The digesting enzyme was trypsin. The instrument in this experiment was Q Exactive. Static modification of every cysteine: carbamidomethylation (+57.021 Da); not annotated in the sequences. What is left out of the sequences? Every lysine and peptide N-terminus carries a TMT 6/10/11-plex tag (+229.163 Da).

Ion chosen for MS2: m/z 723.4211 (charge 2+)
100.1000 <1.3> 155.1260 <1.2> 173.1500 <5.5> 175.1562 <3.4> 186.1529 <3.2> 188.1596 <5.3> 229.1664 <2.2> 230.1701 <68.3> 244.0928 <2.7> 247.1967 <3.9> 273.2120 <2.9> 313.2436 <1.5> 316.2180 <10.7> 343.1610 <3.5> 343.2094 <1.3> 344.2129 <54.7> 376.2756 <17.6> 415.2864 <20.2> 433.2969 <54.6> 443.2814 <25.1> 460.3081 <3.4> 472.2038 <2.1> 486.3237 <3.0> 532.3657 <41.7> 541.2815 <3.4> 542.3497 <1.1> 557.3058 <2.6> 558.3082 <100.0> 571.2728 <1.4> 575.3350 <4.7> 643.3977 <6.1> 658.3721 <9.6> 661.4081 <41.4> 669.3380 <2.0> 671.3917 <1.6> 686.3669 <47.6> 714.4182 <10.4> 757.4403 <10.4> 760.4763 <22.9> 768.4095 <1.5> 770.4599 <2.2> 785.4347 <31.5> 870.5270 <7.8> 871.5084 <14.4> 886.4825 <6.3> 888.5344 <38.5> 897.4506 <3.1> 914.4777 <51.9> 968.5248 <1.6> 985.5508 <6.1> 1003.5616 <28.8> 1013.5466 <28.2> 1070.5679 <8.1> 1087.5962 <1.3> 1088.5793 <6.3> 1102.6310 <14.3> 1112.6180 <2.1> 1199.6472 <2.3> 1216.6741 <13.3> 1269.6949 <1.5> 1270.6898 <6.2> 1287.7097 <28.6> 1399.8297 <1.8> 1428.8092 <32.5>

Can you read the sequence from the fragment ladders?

The precursor sits at m/z 723.4211 with charge 2+, so the neutral mass is 1444.828 Da.

y series, C-terminal end first, starting from the mass of water plus a proton (19.018):
y1 376.2756: +357.2578 = K(+229.16)
y2 433.2969: +57.0213 = G
y3 532.3657: +99.0688 = V
y4 661.4081: +129.0424 = E
y5 760.4763: +99.0682 = V
y6 888.5344: +128.0581 = Q
y7 1003.5616: +115.0272 = D
y8 1102.6310: +99.0694 = V
From: last y ion; to: whole peptide (MH+); difference: 343.20 = N with the terminal +229.16

Start at 1.007 (a proton) and follow the b series from the N-terminus:
b1 344.2129: +343.2056 = N with the terminal +229.16
b2 443.2814: +99.0685 = V
b3 558.3082: +115.0268 = D
b4 686.3669: +128.0587 = Q
b5 785.4347: +99.0678 = V
b6 914.4777: +129.0430 = E
b7 1013.5466: +99.0689 = V
b8 1070.5679: +57.0213 = G
Delta (MH+ - H2O - last b): 357.26 = K(+229.16)

The match is the peptide NVDQVEVGK. Its calculated mass is 1444.829 Da.

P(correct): 0.99
Assignments: b3 = 558.3082; tag ion = 230.1701; b1 = 344.2129; y2 = 433.2969; b6 = 914.4777; b4 = 686.3669; y3 = 532.3657; y4 = 661.4081; y6 = 888.5344; b5 = 785.4347; y7 = 1003.5616; b7 = 1013.5466; b2 = 443.2814; y5 = 760.4763; a2 = 415.2864; y1 = 376.2756; y6-NH3 = 871.5084; y8 = 1102.6310; a1 = 316.2180; a5 = 757.4403; precursor-H2O(2+) = 714.4182; a4 = 658.3721; b8 = 1070.5679; y6-H2O = 870.5270; a6 = 886.4825; y4-H2O = 643.3977; y7-H2O = 985.5508; VDQ internal = 343.1610; b3-NH3 = 541.2815; b6-NH3 = 897.4506; DQ internal = 244.0928; DQVE internal = 472.2038; b4-NH3 = 669.3380; b5-NH3 = 768.4095